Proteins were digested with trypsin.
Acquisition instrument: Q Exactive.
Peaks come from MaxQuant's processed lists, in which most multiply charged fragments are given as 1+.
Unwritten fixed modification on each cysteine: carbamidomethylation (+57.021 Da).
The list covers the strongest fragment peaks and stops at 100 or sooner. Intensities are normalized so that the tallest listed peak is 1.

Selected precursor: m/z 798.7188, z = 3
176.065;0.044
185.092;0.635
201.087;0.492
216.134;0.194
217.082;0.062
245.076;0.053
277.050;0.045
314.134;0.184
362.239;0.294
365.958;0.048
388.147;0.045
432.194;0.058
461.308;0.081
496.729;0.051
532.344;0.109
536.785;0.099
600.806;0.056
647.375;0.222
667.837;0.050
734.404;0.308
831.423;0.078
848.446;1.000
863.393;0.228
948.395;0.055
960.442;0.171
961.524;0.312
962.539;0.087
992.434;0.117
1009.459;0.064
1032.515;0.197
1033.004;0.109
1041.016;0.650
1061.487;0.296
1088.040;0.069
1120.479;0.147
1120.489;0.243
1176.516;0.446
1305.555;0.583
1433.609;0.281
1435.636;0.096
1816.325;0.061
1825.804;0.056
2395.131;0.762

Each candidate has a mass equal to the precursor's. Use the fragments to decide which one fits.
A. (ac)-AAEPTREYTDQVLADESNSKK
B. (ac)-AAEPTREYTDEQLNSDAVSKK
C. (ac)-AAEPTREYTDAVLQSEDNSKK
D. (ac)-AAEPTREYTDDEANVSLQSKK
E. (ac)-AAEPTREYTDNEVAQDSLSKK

Choice B ((ac)-AAEPTREYTDEQLNSDAVSKK).

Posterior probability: 99%
Annotation: 185.092 b2; 201.087 int. AE; 216.134 int. SK; 217.082 int. TD; 245.076 int. DE; 314.134 b3; 362.239 y3; 388.147 int. NSDA; 461.308 y4; 532.344 y5; 536.785 y10-NH3++; 647.375 y6; 734.404 y7; 831.423 y8-NH3; 848.446 y8; 960.442 b8; 961.524 y9; 1041.016 y18++; 1061.487 b9; 1176.516 b10; 1305.555 b11; 1433.609 b12